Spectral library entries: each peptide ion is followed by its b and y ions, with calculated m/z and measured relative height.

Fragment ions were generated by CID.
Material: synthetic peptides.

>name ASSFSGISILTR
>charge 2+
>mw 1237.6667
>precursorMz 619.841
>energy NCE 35
mass | rel_int % | ion
589.367 | 100 | y5
759.472 | 62 | y7
846.504 | 60 | y8
389.251 | 38 | y3
540.806 | 26 | y10²⁺
502.335 | 25 | y4
650.314 | 25 | b7
276.167 | 25 | y2
702.451 | 22 | y6
963.515 | 13 | b10
993.573 | 12 | y9
850.430 | 10 | b9
737.346 | 10 | b8
480.209 | 9 | b5
1080.605 | 9 | y10
497.290 | 5 | y9²⁺
537.230 | 5 | b6
584.322 | 5 | y11²⁺
393.177 | 4 | b4
1064.562 | 4 | b11
246.108 | 1 | b3
175.119 | 1 | y1
423.756 | 1 | y8²⁺
380.240 | 1 | y7²⁺
1167.637 | 1 | y11
$$$$

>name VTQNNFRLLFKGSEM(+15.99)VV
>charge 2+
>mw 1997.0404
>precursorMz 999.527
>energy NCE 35
mass | rel_int % | ion
1361.769 | 100 | b11
1233.674 | 94 | b10
1086.605 | 92 | b9
912.450 | 32 | y8
949.993 | 27 | y16²⁺
765.381 | 25 | y7
817.936 | 23 | b14²⁺
940.988 | 21 | b16²⁺
860.437 | 20 | b7
973.521 | 20 | b8
899.469 | 17 | y15²⁺
891.454 | 13 | b15²⁺
1418.790 | 11 | b12
1634.865 | 8 | b14
1138.618 | 6 | y10
1025.534 | 6 | y9
835.440 | 6 | y14²⁺
709.899 | 6 | b12²⁺
1294.719 | 5 | y11
753.415 | 5 | b13²⁺
1505.822 | 5 | b13
1441.787 | 4 | y12
637.286 | 4 | y6
778.419 | 3 | y13²⁺
681.388 | 3 | b11²⁺
364.190 | 3 | y3
1555.830 | 2 | y13
704.336 | 2 | b6
557.268 | 2 | b5
1669.873 | 2 | y14
443.225 | 1 | b4
721.397 | 1 | y12²⁺
617.341 | 1 | b10²⁺
513.270 | 1 | y9²⁺
487.264 | 1 | b8²⁺
493.233 | 1 | y4
329.182 | 1 | b3
580.265 | 1 | y5
1797.932 | 1 | y15
1781.900 | 1 | b15
$$$$

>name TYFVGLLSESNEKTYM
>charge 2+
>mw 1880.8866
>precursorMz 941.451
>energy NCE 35
mass | rel_int % | ion
785.350 | 100 | y6
785.393 | 100 | b14²⁺
1569.780 | 74 | b14
1088.456 | 72 | y9
866.925 | 54 | b15²⁺
794.445 | 39 | b7
1468.732 | 36 | b13
1371.646 | 35 | y12
872.382 | 35 | y7
1340.637 | 31 | b12
1201.541 | 31 | y10
809.395 | 27 | y14²⁺
1001.424 | 25 | y8
542.264 | 25 | y4
681.361 | 22 | b6
1097.551 | 18 | b10
313.122 | 18 | y2
671.307 | 16 | y5
511.255 | 15 | b4
412.187 | 14 | b3
881.477 | 13 | b8
735.861 | 12 | y13²⁺
1211.594 | 12 | b11
1470.714 | 11 | y13
734.870 | 11 | b13²⁺
1010.519 | 11 | b9
414.169 | 8 | y3
1314.625 | 7 | y11
890.927 | 6 | y15²⁺
568.277 | 5 | b5
686.327 | 4 | y12²⁺
1617.783 | 3 | y14
1732.843 | 3 | b15
501.216 | 3 | y8²⁺
265.118 | 2 | b2
601.274 | 1 | y10²⁺
544.732 | 1 | y9²⁺
1780.846 | 1 | y15
$$$$